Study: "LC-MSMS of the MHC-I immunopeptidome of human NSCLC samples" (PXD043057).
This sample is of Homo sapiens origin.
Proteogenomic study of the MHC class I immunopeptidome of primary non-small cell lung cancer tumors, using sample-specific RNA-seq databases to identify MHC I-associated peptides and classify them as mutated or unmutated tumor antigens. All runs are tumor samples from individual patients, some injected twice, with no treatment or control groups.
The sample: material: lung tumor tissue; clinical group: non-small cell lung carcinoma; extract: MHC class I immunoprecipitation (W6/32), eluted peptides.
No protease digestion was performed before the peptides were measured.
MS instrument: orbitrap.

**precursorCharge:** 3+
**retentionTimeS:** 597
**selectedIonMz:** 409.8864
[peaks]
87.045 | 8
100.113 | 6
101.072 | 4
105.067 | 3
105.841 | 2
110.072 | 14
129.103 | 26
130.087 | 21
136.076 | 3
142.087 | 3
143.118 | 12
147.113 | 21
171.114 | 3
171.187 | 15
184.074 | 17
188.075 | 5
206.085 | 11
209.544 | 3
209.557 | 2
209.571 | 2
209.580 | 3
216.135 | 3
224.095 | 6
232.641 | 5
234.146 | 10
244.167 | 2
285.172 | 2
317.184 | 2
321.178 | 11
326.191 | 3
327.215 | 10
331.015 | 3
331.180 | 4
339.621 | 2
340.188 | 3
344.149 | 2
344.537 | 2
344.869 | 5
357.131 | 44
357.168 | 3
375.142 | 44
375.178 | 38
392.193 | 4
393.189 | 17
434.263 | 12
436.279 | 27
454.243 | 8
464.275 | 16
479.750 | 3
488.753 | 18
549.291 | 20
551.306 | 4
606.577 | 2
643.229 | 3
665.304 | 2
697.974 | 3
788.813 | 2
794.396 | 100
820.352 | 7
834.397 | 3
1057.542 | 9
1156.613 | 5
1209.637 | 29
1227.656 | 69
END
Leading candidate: AVRHSQDLSSK (99%)
Mods: none | Elemental formula: C50H86N18O18 | Calculated mass: 1226.6367 Da | Precursor mass error: +0.5 ppm | Explained intensity: 58% | Cleavages seen: 10 of 10 | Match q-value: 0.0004 | Source protein: E3 ubiquitin-protein ligase RNF213 (RNF213, Q63HN8) | Location: 1179-1189 | Observed mass: 1226.637 Da | Stretches of unproven order: none
Identified fragments:
| m/z | ion |
|---|---|
| 794.396 | b7+ |
| 1227.656 | parent+ |
| 436.279 | a4+ |
| 129.103 | y1-H2O+ |
| 130.087 | y1-NH3+ |
| 147.113 | y1+ |
| 549.291 | y5+ |
| 488.753 | b9-H2O++ |
| 464.275 | b4+ |
| 110.072 | H immonium |
| 434.263 | y4+ |
| 143.118 | a2+ |
| 321.178 | y3+ |
| 327.215 | b3+ |
| 234.146 | y2+ |
| 1057.542 | y9+ |
| 454.243 | b8++ |
| 1156.613 | y10+ |
| 232.641 | b4++ |
| 331.180 | b6-H2O++ |
| 101.072 | Q immonium |
| 551.306 | b5+ |
| 340.188 | b6++ |
| 171.114 | b2+ |
| 216.135 | y2-H2O+ |